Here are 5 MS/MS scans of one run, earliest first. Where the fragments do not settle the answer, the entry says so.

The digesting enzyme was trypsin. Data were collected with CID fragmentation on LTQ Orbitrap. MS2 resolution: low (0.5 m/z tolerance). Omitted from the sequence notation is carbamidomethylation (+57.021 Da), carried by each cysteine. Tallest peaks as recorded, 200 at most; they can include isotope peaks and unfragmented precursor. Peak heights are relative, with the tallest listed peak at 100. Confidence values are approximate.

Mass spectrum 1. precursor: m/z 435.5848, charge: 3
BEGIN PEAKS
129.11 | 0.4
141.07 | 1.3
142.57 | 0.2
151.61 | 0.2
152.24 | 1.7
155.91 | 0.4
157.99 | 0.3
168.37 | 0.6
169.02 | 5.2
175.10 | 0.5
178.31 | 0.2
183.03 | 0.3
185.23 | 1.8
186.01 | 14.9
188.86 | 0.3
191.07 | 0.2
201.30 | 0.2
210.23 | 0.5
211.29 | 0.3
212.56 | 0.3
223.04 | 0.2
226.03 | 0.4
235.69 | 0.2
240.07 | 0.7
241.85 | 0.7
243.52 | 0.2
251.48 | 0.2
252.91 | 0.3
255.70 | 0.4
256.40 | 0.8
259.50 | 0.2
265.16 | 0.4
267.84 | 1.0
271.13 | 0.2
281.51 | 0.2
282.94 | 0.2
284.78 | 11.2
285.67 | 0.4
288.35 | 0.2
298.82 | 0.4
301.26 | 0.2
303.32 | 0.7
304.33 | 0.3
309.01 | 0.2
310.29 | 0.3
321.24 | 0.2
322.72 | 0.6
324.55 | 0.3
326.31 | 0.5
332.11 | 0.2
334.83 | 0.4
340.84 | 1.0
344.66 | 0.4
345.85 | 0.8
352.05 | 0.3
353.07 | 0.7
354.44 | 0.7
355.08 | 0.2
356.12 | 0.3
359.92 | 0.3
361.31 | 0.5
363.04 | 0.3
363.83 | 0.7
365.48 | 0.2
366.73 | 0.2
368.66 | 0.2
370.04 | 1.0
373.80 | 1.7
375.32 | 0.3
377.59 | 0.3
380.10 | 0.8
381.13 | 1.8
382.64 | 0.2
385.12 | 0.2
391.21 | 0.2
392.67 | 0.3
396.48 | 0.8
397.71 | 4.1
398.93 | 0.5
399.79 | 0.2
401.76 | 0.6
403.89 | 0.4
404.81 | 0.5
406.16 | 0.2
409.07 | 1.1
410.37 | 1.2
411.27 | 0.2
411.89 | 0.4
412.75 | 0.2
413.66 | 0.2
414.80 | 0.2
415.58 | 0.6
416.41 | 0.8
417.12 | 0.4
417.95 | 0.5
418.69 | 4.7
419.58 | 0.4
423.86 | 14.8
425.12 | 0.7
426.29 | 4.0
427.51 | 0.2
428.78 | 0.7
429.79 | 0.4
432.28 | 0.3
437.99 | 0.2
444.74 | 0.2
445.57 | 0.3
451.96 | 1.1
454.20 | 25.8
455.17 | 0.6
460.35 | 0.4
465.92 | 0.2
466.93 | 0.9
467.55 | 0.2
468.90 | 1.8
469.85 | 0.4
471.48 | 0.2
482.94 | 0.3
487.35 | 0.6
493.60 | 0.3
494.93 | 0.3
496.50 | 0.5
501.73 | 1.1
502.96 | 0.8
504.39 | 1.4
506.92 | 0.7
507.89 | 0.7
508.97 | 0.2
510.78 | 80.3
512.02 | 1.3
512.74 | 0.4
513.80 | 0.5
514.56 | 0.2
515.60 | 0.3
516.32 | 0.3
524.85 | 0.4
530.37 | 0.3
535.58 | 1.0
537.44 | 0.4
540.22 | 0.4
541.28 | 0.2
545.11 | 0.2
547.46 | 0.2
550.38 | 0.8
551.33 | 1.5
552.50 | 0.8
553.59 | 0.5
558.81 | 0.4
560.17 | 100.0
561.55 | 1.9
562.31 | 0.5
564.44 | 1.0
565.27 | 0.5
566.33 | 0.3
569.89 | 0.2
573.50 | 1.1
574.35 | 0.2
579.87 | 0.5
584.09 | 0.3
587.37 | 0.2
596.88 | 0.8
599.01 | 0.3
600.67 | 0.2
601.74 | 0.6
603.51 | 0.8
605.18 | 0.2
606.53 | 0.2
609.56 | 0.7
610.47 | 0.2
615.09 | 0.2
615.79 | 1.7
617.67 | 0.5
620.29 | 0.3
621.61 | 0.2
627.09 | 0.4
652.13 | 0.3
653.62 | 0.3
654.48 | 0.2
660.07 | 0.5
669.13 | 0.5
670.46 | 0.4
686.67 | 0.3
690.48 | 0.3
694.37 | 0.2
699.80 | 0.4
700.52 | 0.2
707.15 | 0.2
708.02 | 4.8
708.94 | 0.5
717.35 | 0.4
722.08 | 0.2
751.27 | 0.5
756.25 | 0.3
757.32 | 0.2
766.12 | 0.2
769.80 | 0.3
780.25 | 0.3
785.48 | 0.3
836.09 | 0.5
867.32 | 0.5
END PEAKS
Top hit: VSLGPLINAHQR, 50%
Precursor neutral mass: 1303.733 Da
Labelled peaks: 169.02 = b2-H2O+; 397.71 = b8++; 454.20 = b5+; 455.17 = b5+ M+1; 560.17 = y10++

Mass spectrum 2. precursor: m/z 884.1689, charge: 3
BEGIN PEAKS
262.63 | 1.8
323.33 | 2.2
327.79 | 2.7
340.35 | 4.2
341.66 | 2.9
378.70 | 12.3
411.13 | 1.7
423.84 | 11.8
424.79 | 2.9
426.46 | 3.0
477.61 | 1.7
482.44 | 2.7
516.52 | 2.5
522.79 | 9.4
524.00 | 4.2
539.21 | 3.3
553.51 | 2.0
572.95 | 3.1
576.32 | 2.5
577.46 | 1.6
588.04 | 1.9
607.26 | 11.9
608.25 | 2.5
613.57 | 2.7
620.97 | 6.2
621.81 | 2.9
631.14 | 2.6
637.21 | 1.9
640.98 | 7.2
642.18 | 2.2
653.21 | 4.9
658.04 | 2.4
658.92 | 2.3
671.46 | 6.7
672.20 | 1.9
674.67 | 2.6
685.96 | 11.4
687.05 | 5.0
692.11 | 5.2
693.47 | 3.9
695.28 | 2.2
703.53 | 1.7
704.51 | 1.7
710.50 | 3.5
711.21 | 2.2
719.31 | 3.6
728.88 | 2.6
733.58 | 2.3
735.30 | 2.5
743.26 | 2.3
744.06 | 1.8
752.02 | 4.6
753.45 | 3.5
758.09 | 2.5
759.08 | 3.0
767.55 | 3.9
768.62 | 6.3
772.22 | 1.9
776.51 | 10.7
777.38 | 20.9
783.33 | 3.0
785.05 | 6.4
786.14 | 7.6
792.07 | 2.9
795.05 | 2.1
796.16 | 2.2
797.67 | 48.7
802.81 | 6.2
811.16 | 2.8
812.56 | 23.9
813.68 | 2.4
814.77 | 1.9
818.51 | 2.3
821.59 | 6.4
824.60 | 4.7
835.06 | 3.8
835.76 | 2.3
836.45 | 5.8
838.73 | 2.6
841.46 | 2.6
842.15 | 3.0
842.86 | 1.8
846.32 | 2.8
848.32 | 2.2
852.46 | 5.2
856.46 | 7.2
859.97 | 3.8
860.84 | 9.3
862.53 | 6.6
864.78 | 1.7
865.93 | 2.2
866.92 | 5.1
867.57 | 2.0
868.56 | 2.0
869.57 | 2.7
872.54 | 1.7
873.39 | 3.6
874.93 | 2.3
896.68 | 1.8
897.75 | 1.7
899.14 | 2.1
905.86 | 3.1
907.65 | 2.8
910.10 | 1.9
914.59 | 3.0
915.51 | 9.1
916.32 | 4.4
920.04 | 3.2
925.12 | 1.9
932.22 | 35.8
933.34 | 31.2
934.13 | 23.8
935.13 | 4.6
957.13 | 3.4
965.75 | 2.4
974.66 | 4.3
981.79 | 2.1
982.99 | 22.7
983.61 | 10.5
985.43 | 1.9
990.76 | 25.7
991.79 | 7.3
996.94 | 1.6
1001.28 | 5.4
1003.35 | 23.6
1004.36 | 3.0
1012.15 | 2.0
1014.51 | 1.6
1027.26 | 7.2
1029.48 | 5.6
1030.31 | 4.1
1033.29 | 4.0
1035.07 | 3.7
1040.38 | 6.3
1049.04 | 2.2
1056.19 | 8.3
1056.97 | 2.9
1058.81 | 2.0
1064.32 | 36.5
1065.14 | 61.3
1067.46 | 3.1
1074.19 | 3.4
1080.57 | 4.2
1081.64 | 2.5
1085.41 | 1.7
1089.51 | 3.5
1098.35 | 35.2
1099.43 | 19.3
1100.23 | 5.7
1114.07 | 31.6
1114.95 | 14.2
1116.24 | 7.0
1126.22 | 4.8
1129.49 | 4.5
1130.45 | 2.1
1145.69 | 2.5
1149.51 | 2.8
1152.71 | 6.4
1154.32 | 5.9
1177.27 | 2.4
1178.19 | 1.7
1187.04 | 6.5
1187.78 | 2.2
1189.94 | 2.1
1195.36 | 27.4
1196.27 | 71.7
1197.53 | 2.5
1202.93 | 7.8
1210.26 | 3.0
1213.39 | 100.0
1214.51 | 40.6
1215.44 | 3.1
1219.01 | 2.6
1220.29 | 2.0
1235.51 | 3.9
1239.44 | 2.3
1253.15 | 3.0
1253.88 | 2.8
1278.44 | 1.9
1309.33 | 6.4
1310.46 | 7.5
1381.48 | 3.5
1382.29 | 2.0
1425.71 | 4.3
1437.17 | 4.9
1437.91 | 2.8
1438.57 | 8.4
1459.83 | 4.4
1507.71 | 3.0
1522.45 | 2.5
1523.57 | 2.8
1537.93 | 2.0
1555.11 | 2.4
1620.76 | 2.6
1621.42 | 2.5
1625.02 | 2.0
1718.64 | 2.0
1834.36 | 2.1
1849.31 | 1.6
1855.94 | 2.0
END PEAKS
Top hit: FLYVYVNKAPNKPLAPLEAEFVK, 99%
Calculated mass: 2649.4570 Da
Cleavages seen: 12 of 22
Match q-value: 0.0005
Precursor neutral mass: 2649.485 Da
Order not fixed by the main ion series: F1-L2, V6-K8, N11-K12, P13-L14, P16-A19, E20-F21, V22-K23
Labelled peaks: 423.84 = b3+; 424.79 = b3+ M+1; 607.26 = y11++; 685.96 = b5+; 687.05 = b5+ M+1; 777.38 = y14++; 797.67 = y21+++; 812.56 = y15++; 932.22 = y8+; 982.99 = y18++; 1003.35 = y9+; 1004.36 = y9+ M+1; 1027.26 = b8+; 1064.32 = y19++; 1065.14 = b19++; 1098.35 = b9+; 1099.43 = b9+ M+1; 1114.07 = y20++; 1195.36 = b10+; 1202.93 = b21++; 1213.39 = y11+; 1214.51 = y11+ M+1; 1438.57 = y13-NH3+; 1718.64 = b15+

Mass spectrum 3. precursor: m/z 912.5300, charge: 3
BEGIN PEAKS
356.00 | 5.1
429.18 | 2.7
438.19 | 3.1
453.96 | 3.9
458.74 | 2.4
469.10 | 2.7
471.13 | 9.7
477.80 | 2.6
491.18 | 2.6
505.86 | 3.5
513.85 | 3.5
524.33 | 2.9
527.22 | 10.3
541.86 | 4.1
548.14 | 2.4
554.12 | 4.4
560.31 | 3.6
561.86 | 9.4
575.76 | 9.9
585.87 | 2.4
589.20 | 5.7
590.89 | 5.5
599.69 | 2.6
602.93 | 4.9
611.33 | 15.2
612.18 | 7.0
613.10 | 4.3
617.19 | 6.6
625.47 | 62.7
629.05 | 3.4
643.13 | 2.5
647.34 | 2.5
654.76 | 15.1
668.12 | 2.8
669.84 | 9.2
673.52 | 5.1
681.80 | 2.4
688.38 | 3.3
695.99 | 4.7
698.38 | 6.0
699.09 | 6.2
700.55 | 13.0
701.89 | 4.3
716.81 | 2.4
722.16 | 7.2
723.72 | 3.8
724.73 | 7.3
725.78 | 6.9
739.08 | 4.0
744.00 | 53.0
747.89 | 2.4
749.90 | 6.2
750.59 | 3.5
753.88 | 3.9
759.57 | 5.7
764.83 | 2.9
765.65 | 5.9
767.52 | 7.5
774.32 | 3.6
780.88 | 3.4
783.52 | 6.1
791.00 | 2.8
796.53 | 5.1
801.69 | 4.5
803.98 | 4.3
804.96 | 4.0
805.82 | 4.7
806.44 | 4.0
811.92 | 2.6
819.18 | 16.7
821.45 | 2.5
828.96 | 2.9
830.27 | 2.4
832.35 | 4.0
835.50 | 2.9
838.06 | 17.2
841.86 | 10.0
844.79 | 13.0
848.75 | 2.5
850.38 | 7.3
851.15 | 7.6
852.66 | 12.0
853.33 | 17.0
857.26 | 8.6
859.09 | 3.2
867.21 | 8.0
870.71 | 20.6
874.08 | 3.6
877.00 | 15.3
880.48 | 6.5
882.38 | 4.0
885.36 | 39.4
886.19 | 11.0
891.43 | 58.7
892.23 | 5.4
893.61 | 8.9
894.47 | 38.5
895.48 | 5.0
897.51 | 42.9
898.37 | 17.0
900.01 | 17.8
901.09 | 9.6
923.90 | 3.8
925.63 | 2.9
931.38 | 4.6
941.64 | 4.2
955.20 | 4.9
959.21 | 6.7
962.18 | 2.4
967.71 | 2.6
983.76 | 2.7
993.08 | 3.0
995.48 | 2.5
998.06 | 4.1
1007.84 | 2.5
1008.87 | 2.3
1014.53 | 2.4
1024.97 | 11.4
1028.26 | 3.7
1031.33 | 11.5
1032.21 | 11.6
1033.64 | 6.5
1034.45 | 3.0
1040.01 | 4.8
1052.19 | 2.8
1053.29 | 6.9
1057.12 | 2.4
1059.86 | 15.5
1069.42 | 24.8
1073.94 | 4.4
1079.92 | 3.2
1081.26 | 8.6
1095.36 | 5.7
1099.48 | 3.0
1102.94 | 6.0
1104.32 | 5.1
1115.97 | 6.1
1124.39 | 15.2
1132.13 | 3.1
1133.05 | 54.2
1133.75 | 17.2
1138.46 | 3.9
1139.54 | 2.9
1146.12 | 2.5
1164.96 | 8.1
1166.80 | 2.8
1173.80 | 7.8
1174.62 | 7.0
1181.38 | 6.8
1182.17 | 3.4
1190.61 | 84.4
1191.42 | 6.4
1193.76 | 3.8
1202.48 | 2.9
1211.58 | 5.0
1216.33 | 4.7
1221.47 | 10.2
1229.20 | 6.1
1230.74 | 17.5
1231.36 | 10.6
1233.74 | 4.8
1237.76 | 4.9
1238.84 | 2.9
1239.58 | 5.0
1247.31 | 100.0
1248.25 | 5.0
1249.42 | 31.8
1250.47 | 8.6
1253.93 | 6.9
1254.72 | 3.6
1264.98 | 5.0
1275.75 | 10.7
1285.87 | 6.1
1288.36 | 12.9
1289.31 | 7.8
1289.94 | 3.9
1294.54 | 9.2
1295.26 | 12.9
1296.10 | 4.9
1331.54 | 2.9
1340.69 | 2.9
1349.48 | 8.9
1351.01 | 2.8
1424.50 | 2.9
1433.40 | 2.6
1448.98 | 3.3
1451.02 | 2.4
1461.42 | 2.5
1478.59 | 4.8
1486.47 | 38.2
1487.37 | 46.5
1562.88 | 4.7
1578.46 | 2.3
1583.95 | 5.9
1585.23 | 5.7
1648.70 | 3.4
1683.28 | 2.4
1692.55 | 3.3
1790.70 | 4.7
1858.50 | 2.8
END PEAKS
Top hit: M[Oxidation]KIVSFNINGLRARPHQLAALIEK, 90%
Calculated mass: 2734.5429 Da
Cleavages seen: 5 of 23
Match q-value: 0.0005
Precursor neutral mass: 2734.568 Da
Order not fixed by the main ion series: M1-S5, F6-I8, N9-L11, R12-A13, R14-H16, Q17-K24
Labelled peaks: 471.13 = b4-NH3+; 885.36 = y8+; 886.19 = y8+ M+1; 894.47 = y16++; 1081.26 = y19++; 1230.74 = y22++ or b22++; 1233.74 = b11+; 1275.75 = y11+; 1295.26 = b23++ or y23++

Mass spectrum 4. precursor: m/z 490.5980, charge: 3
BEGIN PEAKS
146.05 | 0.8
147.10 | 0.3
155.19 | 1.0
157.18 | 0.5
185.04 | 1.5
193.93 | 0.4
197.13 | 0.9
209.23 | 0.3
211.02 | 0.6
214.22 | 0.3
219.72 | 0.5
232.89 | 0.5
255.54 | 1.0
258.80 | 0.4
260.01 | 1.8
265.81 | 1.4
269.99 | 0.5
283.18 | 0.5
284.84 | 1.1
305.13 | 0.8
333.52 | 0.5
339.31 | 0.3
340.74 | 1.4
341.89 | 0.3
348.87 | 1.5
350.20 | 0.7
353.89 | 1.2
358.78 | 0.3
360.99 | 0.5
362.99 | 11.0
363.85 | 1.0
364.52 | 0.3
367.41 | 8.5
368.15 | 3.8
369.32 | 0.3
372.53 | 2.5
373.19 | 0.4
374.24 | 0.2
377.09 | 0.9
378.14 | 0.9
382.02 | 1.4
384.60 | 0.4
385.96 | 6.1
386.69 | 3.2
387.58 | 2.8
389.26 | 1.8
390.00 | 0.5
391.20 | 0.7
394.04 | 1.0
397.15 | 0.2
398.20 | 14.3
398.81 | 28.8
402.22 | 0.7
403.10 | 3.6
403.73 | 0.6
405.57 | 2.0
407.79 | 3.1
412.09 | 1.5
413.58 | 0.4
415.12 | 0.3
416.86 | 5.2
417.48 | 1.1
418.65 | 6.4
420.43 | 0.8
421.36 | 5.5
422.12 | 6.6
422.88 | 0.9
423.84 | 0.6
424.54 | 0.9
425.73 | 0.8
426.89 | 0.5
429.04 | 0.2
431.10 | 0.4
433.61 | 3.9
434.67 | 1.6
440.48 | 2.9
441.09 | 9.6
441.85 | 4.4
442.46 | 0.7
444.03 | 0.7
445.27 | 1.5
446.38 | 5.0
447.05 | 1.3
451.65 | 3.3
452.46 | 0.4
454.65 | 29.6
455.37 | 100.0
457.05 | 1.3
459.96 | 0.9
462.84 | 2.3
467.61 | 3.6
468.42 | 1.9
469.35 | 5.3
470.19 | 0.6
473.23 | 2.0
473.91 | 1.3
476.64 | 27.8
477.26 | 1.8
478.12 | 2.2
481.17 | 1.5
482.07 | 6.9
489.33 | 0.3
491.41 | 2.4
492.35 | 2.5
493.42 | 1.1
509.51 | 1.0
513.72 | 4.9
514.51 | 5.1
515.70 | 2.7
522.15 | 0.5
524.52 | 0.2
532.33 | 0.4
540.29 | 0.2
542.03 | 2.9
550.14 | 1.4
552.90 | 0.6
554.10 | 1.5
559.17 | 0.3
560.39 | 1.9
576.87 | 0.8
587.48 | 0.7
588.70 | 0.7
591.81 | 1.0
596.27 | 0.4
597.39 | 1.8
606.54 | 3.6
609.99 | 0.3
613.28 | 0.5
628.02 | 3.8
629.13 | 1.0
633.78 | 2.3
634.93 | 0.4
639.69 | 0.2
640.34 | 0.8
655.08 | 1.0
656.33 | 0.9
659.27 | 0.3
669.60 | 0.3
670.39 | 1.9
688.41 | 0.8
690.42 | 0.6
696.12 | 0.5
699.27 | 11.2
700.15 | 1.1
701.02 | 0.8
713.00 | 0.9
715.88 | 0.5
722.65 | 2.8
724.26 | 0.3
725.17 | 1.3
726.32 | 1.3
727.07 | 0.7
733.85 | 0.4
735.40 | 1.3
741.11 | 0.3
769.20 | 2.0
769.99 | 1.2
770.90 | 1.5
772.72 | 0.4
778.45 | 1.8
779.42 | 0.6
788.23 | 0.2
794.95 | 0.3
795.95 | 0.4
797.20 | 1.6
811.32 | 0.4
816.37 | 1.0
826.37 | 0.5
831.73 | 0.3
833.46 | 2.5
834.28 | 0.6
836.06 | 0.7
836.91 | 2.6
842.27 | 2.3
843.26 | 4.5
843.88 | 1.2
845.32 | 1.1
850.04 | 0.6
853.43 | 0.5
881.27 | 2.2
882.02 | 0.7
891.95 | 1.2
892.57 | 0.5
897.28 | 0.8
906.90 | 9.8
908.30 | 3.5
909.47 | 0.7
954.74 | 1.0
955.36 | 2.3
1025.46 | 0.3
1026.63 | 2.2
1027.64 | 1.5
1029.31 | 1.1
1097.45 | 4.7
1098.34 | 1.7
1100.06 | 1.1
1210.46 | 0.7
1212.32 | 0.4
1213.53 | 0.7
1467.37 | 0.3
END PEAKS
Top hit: ASADVAGKPWDPKK, 75%
Precursor neutral mass: 1468.772 Da
Labelled peaks: 385.96 = y6++; 441.09 = y7-H2O++ or y7-NH3++; 478.12 = y8++; 513.72 = y9++; 1026.63 = y9+; 1027.64 = y9+ M+1

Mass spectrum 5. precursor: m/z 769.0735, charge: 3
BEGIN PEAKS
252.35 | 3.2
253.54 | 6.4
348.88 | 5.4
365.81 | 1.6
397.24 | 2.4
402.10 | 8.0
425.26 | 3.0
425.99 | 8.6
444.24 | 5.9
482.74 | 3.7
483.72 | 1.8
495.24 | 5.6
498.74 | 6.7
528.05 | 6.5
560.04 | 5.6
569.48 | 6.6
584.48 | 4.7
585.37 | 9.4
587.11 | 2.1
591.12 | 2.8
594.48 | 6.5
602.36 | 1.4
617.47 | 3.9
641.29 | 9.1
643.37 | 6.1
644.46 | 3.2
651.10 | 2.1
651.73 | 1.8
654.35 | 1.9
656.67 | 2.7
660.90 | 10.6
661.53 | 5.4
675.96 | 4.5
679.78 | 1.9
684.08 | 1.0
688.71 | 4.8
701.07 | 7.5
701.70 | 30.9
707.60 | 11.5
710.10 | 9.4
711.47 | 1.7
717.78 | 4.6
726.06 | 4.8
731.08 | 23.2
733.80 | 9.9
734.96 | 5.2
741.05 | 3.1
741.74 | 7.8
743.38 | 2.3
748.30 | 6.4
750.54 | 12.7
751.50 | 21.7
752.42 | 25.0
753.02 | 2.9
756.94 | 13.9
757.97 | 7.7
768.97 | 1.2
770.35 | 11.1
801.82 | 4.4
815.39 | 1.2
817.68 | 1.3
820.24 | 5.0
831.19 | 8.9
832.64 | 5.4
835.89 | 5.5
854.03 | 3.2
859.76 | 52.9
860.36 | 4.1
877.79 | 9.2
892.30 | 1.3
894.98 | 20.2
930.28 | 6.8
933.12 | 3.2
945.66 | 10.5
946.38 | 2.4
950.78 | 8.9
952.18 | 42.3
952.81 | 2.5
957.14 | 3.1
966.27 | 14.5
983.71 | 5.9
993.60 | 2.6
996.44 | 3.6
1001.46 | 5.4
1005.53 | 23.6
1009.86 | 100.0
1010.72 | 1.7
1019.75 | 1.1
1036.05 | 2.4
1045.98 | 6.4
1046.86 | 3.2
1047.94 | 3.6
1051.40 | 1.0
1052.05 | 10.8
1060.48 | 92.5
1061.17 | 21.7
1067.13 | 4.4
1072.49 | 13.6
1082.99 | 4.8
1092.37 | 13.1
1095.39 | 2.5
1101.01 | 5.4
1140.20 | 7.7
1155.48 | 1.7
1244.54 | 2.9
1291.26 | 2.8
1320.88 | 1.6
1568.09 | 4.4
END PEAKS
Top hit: NATDNAGDLISDLQLIYNKAR, 99%
Calculated mass: 2304.1710 Da
Cleavages seen: 11 of 20
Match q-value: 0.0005
Precursor neutral mass: 2304.199 Da
Order not fixed by the main ion series: N5-A6, G7-I10, L15-N18, K19-R21
Labelled peaks: 402.10 = b4+; 585.37 = b12-H2O++; 587.11 = b6+; 594.48 = b12++; 617.47 = y10++; 660.90 = y11++; 707.60 = y19+++; 731.08 = y20+++; 859.76 = y15++; 877.79 = y7+; 952.18 = y17++; 966.27 = b18++; 1005.53 = y8+; 1009.86 = y18++; 1060.48 = y19++; 1072.49 = b11+